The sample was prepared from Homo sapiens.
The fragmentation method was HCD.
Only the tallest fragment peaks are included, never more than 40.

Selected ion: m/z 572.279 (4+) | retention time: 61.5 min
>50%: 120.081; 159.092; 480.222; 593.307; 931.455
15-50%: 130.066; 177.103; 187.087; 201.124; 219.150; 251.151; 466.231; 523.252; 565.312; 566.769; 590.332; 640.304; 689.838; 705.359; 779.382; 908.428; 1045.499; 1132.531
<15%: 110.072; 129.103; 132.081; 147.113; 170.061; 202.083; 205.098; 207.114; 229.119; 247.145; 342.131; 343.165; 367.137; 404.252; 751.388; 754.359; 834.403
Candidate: LHNDLWEVFSNPEDWKEK
Match probability: 99%
Lower-ranked matches: none
Molecular formula: C105H148N26O32
Cleavages seen: 14 of 17
Neutral mass: 2285.087 Da
Order not fixed by the main ion series: L1-H2, N3-D4, K16-E17
Interpreted peaks: 110.072 = imm(H), 120.081 = imm(F), 129.103 = y1-H2O, 147.113 = y1, 159.092 = imm(W), 201.124 = internal DL-CO, 202.083 = internal SN, 219.150 = internal VF-CO, 229.119 = internal DL, 247.145 = internal VF, 251.151 = b2, 342.131 = internal PED, 343.165 = internal NDL, 367.137 = internal HND, 404.252 = y3, 466.231 = y7(2+), 480.222 = b4, 523.252 = y8(2+), 565.312 = a5, 566.769 = y9(2+), 590.332 = y4, 593.307 = b5, 640.304 = y10(2+), 689.838 = y11(2+), 705.359 = y5, 751.388 = a6, 754.359 = y12(2+), 779.382 = b6, 834.403 = y6, 908.428 = b7, 931.455 = y7, 1045.499 = y8, 1132.531 = y9